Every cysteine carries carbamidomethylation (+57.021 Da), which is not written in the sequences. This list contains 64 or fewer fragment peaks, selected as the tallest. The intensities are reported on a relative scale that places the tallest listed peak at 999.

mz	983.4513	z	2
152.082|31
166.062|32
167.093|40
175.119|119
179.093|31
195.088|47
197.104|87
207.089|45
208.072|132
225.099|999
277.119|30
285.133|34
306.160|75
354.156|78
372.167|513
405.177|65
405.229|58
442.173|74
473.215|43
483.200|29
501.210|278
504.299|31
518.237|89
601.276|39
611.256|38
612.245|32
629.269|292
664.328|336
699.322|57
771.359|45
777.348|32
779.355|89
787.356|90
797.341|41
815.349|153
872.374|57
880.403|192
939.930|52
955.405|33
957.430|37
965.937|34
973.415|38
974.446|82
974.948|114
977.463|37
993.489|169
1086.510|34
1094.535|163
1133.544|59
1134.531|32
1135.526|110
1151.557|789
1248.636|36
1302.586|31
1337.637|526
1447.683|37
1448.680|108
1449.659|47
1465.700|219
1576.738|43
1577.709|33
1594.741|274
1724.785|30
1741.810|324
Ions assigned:
175.119 y1+ +R
306.160 y2+ +M
405.229 y3+ +V
504.299 y4+ +V
664.328 y5+ +C
779.355 y6+ +D
880.403 y7+ +T
993.489 y8+ +L
1094.535 y9+ +T
1151.557 y10+ +G
1337.637 y11+ +W
1465.700 y12+ +Q
1594.741 y13+ +E
1741.810 y14+ +F
939.930 y15++ +H
225.099 b2+ +SH
372.167 b3+ +F
501.210 b4+ +E
629.269 b5+ +Q
815.349 b6+ +W
872.374 b7+ +G
973.415 b8+ +T
1086.510 b9+ +L
1302.586 b11+ +TD
1133.544 y10-H2O+
1134.531 y10-NH3+
1447.683 y12-H2O+
1448.680 y12-NH3+
1576.738 y13-H2O+
1577.709 y13-NH3+
1724.785 y14-NH3+
207.089 b2-H2O+
354.156 b3-H2O+
483.200 b4-H2O+
611.256 b5-H2O+
612.245 b5-NH3+
797.341 b6-H2O+
955.405 b8-H2O+
197.104 a2+
473.215 a4+
601.276 a5+
787.356 a6+
974.446 parent-H2O++
974.948 parent-NH3++
277.119 internal FE
285.133 internal HF
405.177 internal FEQ
Rank 1: SHFEQWGTLTDCVVMR
Posterior probability: 99%
Modifications: only the fixed ones
Chemical formula: C85H128N24O26S2
Calculated monoisotopic mass: 1964.8873 Da
Share of listed intensity explained: 89%
Bonds covered: 15 of 15
Neutral mass: 1964.888 Da

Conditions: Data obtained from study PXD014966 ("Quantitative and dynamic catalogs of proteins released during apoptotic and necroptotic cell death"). This one is from Homo sapiens. Recorded for this sample: time: 7 h; method: label-free. The protease here was trypsin. Spectra were acquired by HCD fragmentation.